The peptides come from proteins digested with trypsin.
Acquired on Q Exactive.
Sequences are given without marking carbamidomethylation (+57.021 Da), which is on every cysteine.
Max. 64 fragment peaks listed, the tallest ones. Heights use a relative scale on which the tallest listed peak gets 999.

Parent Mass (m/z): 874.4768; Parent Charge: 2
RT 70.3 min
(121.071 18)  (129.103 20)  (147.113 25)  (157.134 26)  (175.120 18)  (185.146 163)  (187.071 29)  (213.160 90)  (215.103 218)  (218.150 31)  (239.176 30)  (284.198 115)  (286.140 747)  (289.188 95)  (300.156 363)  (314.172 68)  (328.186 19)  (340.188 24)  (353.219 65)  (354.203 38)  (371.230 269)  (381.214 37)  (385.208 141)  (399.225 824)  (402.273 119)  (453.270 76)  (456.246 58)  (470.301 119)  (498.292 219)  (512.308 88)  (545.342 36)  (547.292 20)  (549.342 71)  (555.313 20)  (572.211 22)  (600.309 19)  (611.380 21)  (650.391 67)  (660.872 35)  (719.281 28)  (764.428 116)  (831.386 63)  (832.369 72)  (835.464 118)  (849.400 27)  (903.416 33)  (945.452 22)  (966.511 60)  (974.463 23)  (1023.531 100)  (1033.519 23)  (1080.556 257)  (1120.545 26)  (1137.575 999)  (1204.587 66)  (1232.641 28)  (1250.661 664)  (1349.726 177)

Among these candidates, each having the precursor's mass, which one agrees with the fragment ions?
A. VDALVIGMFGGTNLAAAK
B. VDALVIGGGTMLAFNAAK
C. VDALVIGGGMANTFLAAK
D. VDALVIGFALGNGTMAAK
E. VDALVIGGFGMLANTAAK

It's C: VDALVIGGGMANTFLAAK.

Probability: 0.99
Peaks accounted for: 147.113 [y1+] | 218.150 [y2+] | 289.188 [y3+] | 402.273 [y4+] | 549.342 [y5+] | 650.391 [y6+] | 764.428 [y7+] | 835.464 [y8+] | 966.511 [y9+] | 1023.531 [y10+] | 1080.556 [y11+] | 1137.575 [y12+] | 1250.661 [y13+] | 1349.726 [y14+] | 215.103 [b2+] | 286.140 [b3+] | 399.225 [b4+] | 498.292 [b5+] | 611.380 [b6+] | 129.103 [y1-H2O+] | 1120.545 [y12-NH3+] | 1232.641 [y13-H2O+] | 381.214 [b4-H2O+] | 371.230 [a4+] | 470.301 [a5+] | 187.071 [internal DA] | 213.160 [internal LV] | 284.198 [internal ALV] | 300.156 [internal DAL]